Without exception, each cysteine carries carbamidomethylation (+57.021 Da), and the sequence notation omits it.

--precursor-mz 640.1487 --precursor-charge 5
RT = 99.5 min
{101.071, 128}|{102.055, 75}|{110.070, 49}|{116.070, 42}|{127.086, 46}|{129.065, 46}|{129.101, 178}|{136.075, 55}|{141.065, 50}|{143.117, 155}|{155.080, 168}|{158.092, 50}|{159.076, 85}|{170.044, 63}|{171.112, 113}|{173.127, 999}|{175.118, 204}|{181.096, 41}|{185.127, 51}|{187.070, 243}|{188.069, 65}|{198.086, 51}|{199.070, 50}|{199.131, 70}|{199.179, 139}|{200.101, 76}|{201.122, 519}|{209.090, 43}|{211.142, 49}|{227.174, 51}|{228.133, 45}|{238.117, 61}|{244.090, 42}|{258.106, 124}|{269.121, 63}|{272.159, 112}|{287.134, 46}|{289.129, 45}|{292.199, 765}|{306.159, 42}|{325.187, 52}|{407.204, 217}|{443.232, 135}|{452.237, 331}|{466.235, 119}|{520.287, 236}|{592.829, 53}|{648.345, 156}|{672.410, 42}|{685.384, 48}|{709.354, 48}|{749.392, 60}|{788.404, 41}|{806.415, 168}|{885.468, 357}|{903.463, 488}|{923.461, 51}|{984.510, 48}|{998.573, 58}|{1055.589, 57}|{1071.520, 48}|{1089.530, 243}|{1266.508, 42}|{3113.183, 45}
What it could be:
1. SLATGKLVDIGEAVGIIAAQSIGEPGTQLTMR (probable)
Mods: none; Explained intensity: 70%; Bond coverage: 14 of 31; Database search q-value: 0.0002; Protein: DNA-directed RNA polymerase subunit beta' (rpoC, Q8CJT1); Neutral mass: 3195.707 Da; Order not shown by the fragments: S1-L2, T4-I10, G11-E12, A13-A19, Q20-I22, G23-E24
Assignments: imm Q = 101.071; imm E = 102.055; int. PG-28 = 127.086; int. TG-18 = 141.065; int. IG-28 = 143.117; int. PG = 155.080; y1-17 = 158.092; int. TG = 159.076; int. IG = 171.112; a2 = 173.127; y1 = 175.118; int. LA = 185.127; int. GE = 187.070; int. II-28 = 199.179; int. AQ = 200.101; b2 = 201.122; int. II = 227.174; int. AVG = 228.133; int. GEA = 258.106; int. AQS-18 = 269.121; b3 = 272.159; int. AQS = 287.134; y2-17 = 289.129; y2 = 306.159; y3 = 407.204; y8-18^2 = 443.232; y8^2 = 452.237; y4 = 520.287; b12^2 = 592.829; y5 = 648.345; y13^2 = 709.354; y6 = 749.392; y7-18 = 788.404; y7 = 806.415; y8 = 903.463; b10 = 998.573; y10-18 = 1071.520; y10 = 1089.530

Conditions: The specimen is from Streptomyces coelicolor A3(2). The protease used was trypsin. Data were collected with HCD fragmentation on Q Exactive.